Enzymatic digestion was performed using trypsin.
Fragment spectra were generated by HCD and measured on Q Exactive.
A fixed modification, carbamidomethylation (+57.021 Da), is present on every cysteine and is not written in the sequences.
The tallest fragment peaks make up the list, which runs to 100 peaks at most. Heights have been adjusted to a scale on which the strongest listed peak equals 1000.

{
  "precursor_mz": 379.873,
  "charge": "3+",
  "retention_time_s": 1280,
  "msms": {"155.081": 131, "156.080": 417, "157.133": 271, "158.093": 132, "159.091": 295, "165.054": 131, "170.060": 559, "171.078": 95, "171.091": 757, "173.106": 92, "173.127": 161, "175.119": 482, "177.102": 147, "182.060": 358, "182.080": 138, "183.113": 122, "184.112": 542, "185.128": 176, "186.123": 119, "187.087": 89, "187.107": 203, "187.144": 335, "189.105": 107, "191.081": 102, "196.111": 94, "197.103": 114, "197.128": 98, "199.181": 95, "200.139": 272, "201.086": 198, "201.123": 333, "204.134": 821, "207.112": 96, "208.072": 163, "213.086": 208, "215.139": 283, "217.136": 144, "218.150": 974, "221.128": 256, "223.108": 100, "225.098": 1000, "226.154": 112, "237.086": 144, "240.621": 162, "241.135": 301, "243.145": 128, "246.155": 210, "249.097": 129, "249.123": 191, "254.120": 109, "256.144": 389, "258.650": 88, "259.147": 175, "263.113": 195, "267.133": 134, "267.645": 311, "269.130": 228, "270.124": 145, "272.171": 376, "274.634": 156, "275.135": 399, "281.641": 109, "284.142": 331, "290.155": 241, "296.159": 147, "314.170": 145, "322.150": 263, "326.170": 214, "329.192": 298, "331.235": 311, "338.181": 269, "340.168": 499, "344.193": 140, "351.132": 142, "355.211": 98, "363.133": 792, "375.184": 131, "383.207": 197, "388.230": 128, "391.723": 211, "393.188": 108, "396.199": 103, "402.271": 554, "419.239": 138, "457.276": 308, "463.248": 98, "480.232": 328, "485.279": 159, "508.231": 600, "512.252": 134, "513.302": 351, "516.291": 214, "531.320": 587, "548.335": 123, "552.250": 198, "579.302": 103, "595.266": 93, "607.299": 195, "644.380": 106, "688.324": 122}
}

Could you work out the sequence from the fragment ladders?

With m/z 379.873 and charge 3+, the precursor has a neutral mass of 1136.597 Da.

The y-ion series, read from the C-terminus, with a start of 19.018 (water plus a proton):
y2 218.150: +199.132 = perhaps A + K (order unknown)
y3 331.235: +113.085 = L/I
y4 402.271: +71.036 = A
y5 531.320: +129.049 = E
Between the last y ion and the whole peptide (MH+): 606.28 = an unassigned stretch

b ions: N-terminus first, starting mass one proton (1.007):
b2 225.098: +224.091 = perhaps H + S (order unknown)
b3 322.150: +97.052 = P
b4 508.231: +186.081 = W
b5 607.299: +99.068 = V

These singly charged ions give only part of the sequence: [gap 224.091]PWVEAL[gap 199.132]. I and L are not distinguished.

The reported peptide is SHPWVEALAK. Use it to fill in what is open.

224.091 Da is SH, whose residues add up to 224.091.
199.132 Da is AK, whose residues add up to 199.132.
The peptide's calculated mass is 1136.598 Da.

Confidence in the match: firm
Peak assignments:
imm(W)	159.091
a2	197.103
y2-H2O	200.139
y2-NH3	201.123
y2	218.150
b2	225.098
internal EAL-H2O	296.159
internal EAL	314.170
b3	322.150
y3	331.235
internal PWV	383.207
y4	402.271
a4	480.232
b4	508.231
internal PWVE	512.252
y5-H2O	513.302
y5	531.320
a5	579.302
b5	607.299